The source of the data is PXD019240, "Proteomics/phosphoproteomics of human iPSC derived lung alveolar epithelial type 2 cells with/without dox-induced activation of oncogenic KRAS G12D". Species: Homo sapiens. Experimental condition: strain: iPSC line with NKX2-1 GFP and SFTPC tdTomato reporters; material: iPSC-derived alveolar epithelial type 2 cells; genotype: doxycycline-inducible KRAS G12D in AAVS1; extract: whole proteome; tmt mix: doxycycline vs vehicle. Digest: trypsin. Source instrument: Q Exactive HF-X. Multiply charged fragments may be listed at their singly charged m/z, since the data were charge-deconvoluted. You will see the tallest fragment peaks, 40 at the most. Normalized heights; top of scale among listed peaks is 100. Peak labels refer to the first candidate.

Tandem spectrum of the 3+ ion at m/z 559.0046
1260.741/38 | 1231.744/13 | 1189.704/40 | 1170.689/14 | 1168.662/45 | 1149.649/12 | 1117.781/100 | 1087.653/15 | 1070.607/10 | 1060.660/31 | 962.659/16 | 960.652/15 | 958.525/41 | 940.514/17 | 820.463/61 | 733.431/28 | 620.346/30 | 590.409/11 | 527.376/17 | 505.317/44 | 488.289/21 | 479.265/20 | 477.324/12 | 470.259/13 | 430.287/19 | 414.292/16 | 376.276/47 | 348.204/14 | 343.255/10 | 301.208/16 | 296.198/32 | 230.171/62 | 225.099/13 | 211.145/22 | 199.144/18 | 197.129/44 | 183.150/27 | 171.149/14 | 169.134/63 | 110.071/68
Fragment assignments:
ion	m/z
immonium H	110.071
tag ion	230.171
y5	820.463
y1	376.276
y2	505.317
int. PVV	296.198
y3	620.346
y4	733.431
a2	183.150
b2	211.145
y2-NH3	488.289
y6++	479.265
b11	1170.689
int. PLH	348.204
y6-H2O++	470.259
y8-H2O	1149.649
y7	1070.607
Possible peptides:
#1 LPVVVPLHSLDEK(tmt) (99%)
Mass error: +0.0 ppm
Matched intensity: 46%
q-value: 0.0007
Observed mass: 1673.992 Da
Order not fixed by the main ion series: L1-P2, V3-P6